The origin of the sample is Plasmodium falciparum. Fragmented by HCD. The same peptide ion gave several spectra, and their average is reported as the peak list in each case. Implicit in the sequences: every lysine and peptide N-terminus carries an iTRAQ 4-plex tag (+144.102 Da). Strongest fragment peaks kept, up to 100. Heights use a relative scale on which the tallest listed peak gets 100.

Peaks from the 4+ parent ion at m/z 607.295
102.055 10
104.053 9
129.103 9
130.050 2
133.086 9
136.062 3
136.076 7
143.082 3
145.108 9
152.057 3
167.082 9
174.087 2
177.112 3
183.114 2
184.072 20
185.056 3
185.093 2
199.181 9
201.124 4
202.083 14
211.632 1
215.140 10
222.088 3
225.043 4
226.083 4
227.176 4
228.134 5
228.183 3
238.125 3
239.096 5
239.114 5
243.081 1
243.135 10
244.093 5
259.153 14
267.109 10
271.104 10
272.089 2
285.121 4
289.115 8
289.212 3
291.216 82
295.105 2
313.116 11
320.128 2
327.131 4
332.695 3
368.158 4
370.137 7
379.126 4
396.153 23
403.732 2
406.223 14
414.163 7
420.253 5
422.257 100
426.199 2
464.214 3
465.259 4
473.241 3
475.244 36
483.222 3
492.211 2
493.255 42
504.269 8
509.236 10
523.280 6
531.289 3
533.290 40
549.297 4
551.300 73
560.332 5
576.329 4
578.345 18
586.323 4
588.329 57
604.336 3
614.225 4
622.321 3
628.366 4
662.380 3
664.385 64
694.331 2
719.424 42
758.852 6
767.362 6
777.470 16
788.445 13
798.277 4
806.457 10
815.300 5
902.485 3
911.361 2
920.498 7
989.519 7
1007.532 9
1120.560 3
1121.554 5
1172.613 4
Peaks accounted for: 291.216 -> y1 +K | 422.257 -> y2 +M | 211.632 -> y2++ | 551.300 -> y3 +E | 664.385 -> y4 +L | 332.695 -> y4++ | 777.470 -> y5 +L | 259.153 -> b1 +N | 406.223 -> b2 +F | 493.255 -> b3 +S | 719.424 -> b5 +LI | 806.457 -> b6 +S | 920.498 -> b7 +N | 1007.532 -> b8 +S | 533.290 -> y3-H2O | 475.244 -> b3-H2O | 588.329 -> b4-H2O | 788.445 -> b6-H2O | 902.485 -> b7-H2O | 989.519 -> b8-H2O | 1120.560 -> b9-H2O | 1121.554 -> b9-NH3 | 465.259 -> a3 | 174.087 -> internal SN-CO | 183.114 -> internal SL-H2O | 184.072 -> internal SN-H2O | 199.181 -> internal LI-CO | 201.124 -> internal SL | 202.083 -> internal SN | 215.140 -> internal EL-CO | 226.083 -> internal NE-H2O | 227.176 -> internal LI | 243.135 -> internal EL | 244.093 -> internal NE | 271.104 -> internal SNS-H2O | 289.115 -> internal SNS | 320.128 -> internal SMT | 102.055 -> Imm-E | 104.053 -> Imm-M | 145.108 -> intact tag
Candidates, best first:
1. NFSLISNSMTS(+79.97)NELLEMK	65%
2. NFSLISNSMT(+79.97)SNELLEMK	30%
The fragments leave the site open.